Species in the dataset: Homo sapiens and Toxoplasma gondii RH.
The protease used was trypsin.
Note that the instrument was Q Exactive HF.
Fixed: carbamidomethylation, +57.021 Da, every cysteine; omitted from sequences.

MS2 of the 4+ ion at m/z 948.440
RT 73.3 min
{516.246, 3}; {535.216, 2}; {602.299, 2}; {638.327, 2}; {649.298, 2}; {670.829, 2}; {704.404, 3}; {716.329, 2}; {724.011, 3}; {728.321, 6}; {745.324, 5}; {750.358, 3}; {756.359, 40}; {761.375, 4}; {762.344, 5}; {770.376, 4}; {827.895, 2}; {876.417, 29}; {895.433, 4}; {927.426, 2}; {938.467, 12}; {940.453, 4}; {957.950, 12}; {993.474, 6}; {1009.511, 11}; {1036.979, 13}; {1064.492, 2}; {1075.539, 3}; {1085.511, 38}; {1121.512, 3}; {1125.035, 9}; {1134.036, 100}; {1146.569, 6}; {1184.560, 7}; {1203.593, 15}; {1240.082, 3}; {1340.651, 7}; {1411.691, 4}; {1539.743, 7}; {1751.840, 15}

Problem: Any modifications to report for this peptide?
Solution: None.

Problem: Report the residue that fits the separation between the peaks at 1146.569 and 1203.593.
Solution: Taking the difference yields 57.024, in agreement with glycine (G), residue mass 57.021.

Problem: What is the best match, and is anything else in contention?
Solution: GNYAEQVNSGFQQTPPSAYPDQAHGHAGSGVTAAYGR (99%)

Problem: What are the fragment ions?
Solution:
- int PPSAY, 516.246
- b5+, 535.216
- y13++, 602.299
- y6+, 638.327
- y14++, 670.829
- y22+++, 724.011
- b7-NH3+, 745.324
- y23+++, 756.359
- y16-H2O++, 761.375
- b7+, 762.344
- y16++, 770.376
- y17++, 827.895
- y18++, 876.417
- y10+, 938.467
- y19++, 957.950
- y20++, 993.474
- y11+, 1009.511
- y21++, 1036.979
- y22++, 1085.511
- y23-H2O++, 1125.035
- y23++, 1134.036
- y12+, 1146.569
- y24++, 1184.560
- y13+, 1203.593
- y25-NH3++, 1240.082
- y14+, 1340.651
- y15+, 1411.691
- y16+, 1539.743
- y18+, 1751.840

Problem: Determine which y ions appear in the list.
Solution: y6, y10, y11, y12, y13, y14, y15, y16, y17, y18, y19, y20, y21, y22, y23 and y24.